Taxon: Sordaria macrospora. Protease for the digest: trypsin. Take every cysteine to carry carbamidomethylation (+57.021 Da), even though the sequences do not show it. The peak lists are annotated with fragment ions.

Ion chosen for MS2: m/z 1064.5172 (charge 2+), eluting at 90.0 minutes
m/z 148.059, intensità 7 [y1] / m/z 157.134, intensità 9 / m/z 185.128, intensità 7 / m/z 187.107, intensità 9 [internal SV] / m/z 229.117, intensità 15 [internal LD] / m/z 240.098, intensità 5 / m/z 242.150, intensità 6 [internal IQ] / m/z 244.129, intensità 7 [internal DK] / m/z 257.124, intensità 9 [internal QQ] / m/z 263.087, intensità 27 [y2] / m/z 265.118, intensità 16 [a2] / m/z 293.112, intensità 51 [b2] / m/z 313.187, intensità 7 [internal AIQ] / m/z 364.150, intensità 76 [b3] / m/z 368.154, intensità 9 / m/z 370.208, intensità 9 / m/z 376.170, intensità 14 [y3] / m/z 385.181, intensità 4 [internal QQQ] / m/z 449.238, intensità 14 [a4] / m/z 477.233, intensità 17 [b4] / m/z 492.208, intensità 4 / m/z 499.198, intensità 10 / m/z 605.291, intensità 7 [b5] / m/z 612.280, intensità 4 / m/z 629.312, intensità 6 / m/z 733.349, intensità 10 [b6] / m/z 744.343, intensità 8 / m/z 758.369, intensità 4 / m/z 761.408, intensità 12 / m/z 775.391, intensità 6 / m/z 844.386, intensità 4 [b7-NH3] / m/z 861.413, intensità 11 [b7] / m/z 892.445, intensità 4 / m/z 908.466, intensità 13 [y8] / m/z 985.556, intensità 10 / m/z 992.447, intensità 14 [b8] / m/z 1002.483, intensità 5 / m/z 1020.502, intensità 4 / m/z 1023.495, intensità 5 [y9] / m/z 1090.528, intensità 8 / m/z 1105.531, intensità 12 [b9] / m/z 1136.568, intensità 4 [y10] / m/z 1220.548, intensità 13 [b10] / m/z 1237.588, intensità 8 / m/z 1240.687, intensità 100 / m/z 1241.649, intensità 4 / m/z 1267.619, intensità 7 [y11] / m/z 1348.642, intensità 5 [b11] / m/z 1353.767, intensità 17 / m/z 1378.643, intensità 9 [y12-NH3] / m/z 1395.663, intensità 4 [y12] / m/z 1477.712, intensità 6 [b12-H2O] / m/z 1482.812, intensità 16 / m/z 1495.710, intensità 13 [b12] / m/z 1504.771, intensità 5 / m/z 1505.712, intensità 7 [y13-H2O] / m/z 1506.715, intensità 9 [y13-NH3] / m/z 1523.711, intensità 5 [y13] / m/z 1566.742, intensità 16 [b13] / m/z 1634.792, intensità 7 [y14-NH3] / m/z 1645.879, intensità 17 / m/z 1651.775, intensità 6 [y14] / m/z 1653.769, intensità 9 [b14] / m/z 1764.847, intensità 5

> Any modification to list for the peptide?
No modification to report.

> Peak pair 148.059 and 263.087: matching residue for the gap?
Peak-to-peak difference 115.028; matches aspartate (D), residue mass 115.027.

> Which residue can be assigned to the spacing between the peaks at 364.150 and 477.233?
The step is 113.083; leucine or isoleucine (L/I) has residue mass 113.084 and matches it.

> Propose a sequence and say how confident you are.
{"YEAIQQQMLDKFASVIDE": "99%"}
Probable co-eluting peptide: AIANLYELPASPSELSLIAR (2+, m/z 1064.59): b2 (185.13), b4 (370.21), b7 (775.39), y12 (1240.69), y13 (1353.77), y14 (1482.81), y15 (1645.88)